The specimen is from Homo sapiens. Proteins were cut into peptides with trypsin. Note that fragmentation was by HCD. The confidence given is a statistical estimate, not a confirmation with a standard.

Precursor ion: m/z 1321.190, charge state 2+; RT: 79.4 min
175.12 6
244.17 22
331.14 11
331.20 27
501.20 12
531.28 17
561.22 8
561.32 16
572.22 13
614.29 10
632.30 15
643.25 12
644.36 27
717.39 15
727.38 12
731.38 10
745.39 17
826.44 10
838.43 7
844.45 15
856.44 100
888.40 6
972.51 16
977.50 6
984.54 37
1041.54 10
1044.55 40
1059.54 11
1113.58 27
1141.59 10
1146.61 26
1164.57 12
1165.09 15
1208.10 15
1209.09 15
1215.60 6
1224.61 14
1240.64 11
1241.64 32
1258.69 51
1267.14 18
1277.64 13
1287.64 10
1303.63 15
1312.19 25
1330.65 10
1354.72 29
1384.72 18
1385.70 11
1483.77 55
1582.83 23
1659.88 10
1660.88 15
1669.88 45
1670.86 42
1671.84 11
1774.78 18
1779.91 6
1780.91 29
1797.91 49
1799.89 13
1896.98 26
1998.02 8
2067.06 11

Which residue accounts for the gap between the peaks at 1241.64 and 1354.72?
The gap amounts to 113.08; the matching residue is leucine or isoleucine (L/I) at residue mass 113.08.

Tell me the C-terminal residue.
Lysine (K).

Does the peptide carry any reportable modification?
Yes, it carries carbamidomethylation on C5.

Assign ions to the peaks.
- y2, 244.17
- y3, 331.20
- y5, 531.28
- y6, 644.36
- y8, 856.44
- y9, 984.54
- y10, 1113.58
- y11, 1241.64
- y12, 1354.72
- y13, 1483.77
- y14, 1582.83
- y15, 1669.88
- y16, 1797.91
- y17, 1896.98
- y19, 2067.06
- y21^2+, 1164.57
- y22^2+, 1208.10
- b6, 632.30
- b7, 745.39
- b8, 844.45
- b9, 972.51
- b10, 1059.54
- b12, 1287.64
- b18, 1998.02
- y8-H2O, 838.43
- y11-NH3, 1224.61
- y16-H2O, 1779.91
- y16-NH3, 1780.91
- b6-H2O, 614.29
- b7-H2O, 727.38
- b8-H2O, 826.44
- b10-H2O, 1041.54
- b11-NH3, 1141.59
- a7, 717.39
- p-H2O^2+, 1312.19
- int. C[+57.0215]GL, 331.14

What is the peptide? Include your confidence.
LLSTC[+57.0215]GLVQSVELQEKPDLAESPK [99%]

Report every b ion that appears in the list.
b6, b7, b8, b9, b10, b12 and b18.

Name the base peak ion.
The ion at m/z 856.44 is y8, corresponding to the last 8 residues (PDLAESPK), charge 1+.

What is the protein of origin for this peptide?
Ribosomal RNA-processing protein 7 homolog A (RRP7A, Q9Y3A4), residues 78 to 101.

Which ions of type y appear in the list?
y2, y3, y5, y6, y8, y9, y10, y11, y12, y13, y14, y15, y16, y17, y19, y21 and y22.